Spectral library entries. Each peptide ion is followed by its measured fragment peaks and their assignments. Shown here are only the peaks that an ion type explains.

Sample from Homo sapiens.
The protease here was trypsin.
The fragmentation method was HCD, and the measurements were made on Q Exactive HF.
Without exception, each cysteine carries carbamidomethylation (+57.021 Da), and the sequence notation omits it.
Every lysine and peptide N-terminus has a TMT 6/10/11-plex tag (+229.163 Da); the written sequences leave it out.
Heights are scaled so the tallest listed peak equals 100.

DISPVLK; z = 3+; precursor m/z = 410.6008
230.17;46.9 [cleaved tag] 345.20;63.3 [b1] 376.28;88.5 [y1] 430.29;19.8 [a2] 458.28;44.4 [b2]
489.36;94.6 [y2] 517.32;19.3 [a3] 527.30;89.2 [b3-H2O] 545.31;100.0 [b3] 588.43;10.4 [y3]
642.37;4.4 [b4] 713.44;7.8 [a5] 741.43;6.3 [b5]
Conf.: strong, 85%
Lower-ranked matches: DLSPVLK, very weak, 10%

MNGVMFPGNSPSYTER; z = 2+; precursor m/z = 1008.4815
136.08;10.4 [Y immonium] 175.12;32.5 [y1] 185.09;7.0 [internal SP] 230.17;100.0 [cleaved tag] 269.12;5.5 [internal PGN]
333.22;20.2 [a1] 361.21;24.2 [b1] 475.25;19.4 [b2] 504.28;7.3 [a3] 532.28;44.3 [b3]
603.35;28.9 [a4] 631.34;44.6 [b4] 734.39;6.9 [a5] 735.33;6.8 [y6-NH3] 752.36;10.8 [y6]
762.38;32.1 [b5] 881.46;12.8 [a6] 909.45;17.9 [b6] 1010.45;5.6 [y9] 1107.51;21.0 [y10]
1254.58;6.8 [y11] 1255.58;8.0 [y11 13C] 1385.61;11.6 [y12]
Conf.: very strong, 99%

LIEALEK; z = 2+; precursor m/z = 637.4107
185.13;3.2 [internal AL] 230.17;100.0 [cleaved tag] 243.13;3.1 [internal IE] 314.17;4.5 [internal IEA] 315.26;22.7 [a1]
343.25;37.3 [b1] 376.28;38.2 [y1] 428.34;4.3 [a2] 456.34;14.2 [b2] 505.32;14.1 [y2]
557.39;5.5 [a3] 585.38;25.0 [b3] 618.40;11.8 [y3] 656.42;22.5 [b4] 689.44;13.2 [y4]
769.50;9.4 [b5] 800.47;2.9 [y5-H2O] 818.48;10.4 [y5] 898.54;6.5 [b6] 931.57;12.4 [y6]
Conf.: strong, 85%
Lower-ranked matches: LLEALEK, very weak, 10%

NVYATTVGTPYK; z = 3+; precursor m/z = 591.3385
136.08;43.1 [Y immonium] 230.17;100.0 [cleaved tag] 318.70;12.7 [y3(2+)] 344.21;25.5 [b1] 376.28;68.6 [y1]
388.73;6.6 [y5-H2O(2+)] 415.28;11.6 [a2] 443.28;65.0 [b2] 539.34;59.5 [y2] 606.35;63.0 [b3]
636.39;53.8 [y3] 677.38;40.2 [b4] 760.42;27.6 [b5-H2O] 776.45;14.1 [y5-H2O] 778.43;18.9 [b5]
794.46;8.5 [y5] 861.47;24.0 [b6-H2O] 879.48;10.8 [b6]
Conf.: very strong, 99%

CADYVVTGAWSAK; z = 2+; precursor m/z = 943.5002
136.08;8.3 [Y immonium] 159.09;8.1 [W immonium] 230.17;91.1 [cleaved tag] 358.26;8.9 [y1-H2O] 362.21;17.3 [a1]
376.28;39.1 [y1] 390.20;24.7 [b1] 433.24;6.8 [a2] 447.31;18.3 [y2] 461.24;7.1 [b2]
534.34;20.7 [y3] 576.27;100.0 [b3] 711.33;11.8 [a4] 720.42;18.0 [y4] 739.33;58.6 [b4]
791.46;5.0 [y5] 810.40;10.3 [a5] 838.40;45.9 [b5] 848.48;13.7 [y6] 937.47;16.8 [b6]
949.53;16.6 [y7] 1048.60;11.6 [y8] 1095.53;6.8 [b8] 1166.57;6.8 [b9]
Conf.: very strong, 99%

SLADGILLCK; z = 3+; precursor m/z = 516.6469
133.04;4.0 [C(cam) immonium] 230.17;28.6 [cleaved tag] 268.66;4.1 [y2(2+)] 289.21;2.7 [a1] 317.20;12.2 [b1]
376.28;33.6 [y1] 402.29;4.9 [a2] 430.29;14.3 [b2] 458.28;1.5 [y6-NH3(2+)] 473.33;3.0 [a3]
501.32;12.7 [b3] 519.28;1.6 [y2-NH3] 536.31;68.9 [y2] 616.35;43.5 [b4] 645.38;2.4 [a5]
649.39;27.0 [y3] 655.36;2.0 [b5-H2O] 673.37;100.0 [b5] 758.46;25.3 [a6] 762.47;6.7 [y4]
768.44;1.4 [b6-H2O] 786.46;34.9 [b6] 871.54;1.7 [a7] 899.54;6.9 [b7]
Conf.: very strong, 99%